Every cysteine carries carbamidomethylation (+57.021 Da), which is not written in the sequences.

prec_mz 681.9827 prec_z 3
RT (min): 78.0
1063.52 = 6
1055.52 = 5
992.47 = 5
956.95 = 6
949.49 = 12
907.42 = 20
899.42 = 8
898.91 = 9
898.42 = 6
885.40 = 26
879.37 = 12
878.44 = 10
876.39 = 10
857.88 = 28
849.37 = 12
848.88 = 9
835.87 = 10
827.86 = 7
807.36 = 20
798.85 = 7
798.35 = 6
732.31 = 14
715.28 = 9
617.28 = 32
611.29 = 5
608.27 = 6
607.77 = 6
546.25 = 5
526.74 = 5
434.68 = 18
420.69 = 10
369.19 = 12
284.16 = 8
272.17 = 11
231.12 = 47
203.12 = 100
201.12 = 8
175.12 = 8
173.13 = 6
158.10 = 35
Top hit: MVVTGAAAEIALFDACNPR with a calcium ion in place of two protons (+37.947 Da); the site is not settled, probability 90%
From protein: Platelet-derived growth factor (PDGF) family profile domain-containing protein (DPMN_116218, A0A9D4QTC7); Residues: 66-84
Identified fragments: VT-28 internal at 173.13, y1 at 175.12, VT internal at 201.12, a2 at 203.12, b2 at 231.12, y2 at 272.17, y3-17 at 369.19, y4 at 546.25, y5 at 617.28, y6-17 at 715.28, y6 at 732.31, y15-18^2+ at 798.35, y15-17^2+ at 798.85, y15^2+ at 807.36, y16-18^2+ at 848.88, y16-17^2+ at 849.37, y16^2+ at 857.88, y7 at 879.37, y17-18^2+ at 898.42, y17-17^2+ at 898.91, y17^2+ at 907.42, y18^2+ at 956.95, y8 at 992.47

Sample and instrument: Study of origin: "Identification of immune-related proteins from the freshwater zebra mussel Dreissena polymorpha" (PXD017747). Species: Dreissena polymorpha. The digestion used trypsin. Mass spectrometer used: Q Exactive HF.